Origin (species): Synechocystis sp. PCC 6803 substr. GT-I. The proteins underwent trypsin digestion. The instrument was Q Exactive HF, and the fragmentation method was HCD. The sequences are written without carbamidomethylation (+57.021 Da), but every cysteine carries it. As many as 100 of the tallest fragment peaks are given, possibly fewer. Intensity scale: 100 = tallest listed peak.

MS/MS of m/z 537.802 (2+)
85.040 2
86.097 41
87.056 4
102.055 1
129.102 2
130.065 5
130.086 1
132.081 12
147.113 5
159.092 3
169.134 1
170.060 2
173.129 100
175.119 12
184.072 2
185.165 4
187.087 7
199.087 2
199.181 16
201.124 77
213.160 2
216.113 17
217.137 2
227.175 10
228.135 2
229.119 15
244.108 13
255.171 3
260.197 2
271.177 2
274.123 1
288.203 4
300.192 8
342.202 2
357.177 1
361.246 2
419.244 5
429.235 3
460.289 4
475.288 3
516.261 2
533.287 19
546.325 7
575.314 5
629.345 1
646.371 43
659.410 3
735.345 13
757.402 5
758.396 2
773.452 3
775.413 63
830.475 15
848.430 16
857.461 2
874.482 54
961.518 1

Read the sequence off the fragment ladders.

With m/z 537.802 and charge 2+, the precursor has a neutral mass of 1073.589 Da.

We read the y series from the C-terminus, starting from water plus a proton (19.018):
y1 175.119: +156.101 = R
y2 288.203: +113.084 = L/I
y3 419.244: +131.041 = M
y4 533.287: +114.043 = N
y5 646.371: +113.084 = L/I
y6 775.413: +129.042 = E
y7 874.482: +99.069 = V
Spacing between the final y ion and MH+: 200.11 = possibly L/I + S, or T + V (order not shown)

b fragments, read from the N-terminus, starting with one proton (1.007):
b2 201.124: +200.117 = possibly L/I + S, or T + V (order not shown)
b3 300.192: +99.068 = V
b4 429.235: +129.043 = E

Sequence with mass gaps: [200.117 Da]VELNMLR. Any L could be I.

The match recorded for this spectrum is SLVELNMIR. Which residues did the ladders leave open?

200.117 Da is SL, whose residues add up to 200.116.
Whole peptide: calculated 1073.590 Da, measured 1073.589.

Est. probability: 0.99
Fragment matches:
86.097	immonium L/I
87.056	immonium N
102.055	immonium E
173.129	a2
175.119	y1
185.165	internal-LV-CO
201.124	b2
213.160	internal-LV
228.135	internal-LN
229.119	internal-VE
271.177	y2-NH3
288.203	y2
300.192	b3
342.202	internal-LVE
357.177	internal-ELN
419.244	y3
429.235	b4
516.261	y4-NH3
533.287	y4
629.345	y5-NH3
646.371	y5
757.402	y6-H2O
775.413	y6
857.461	y7-NH3
874.482	y7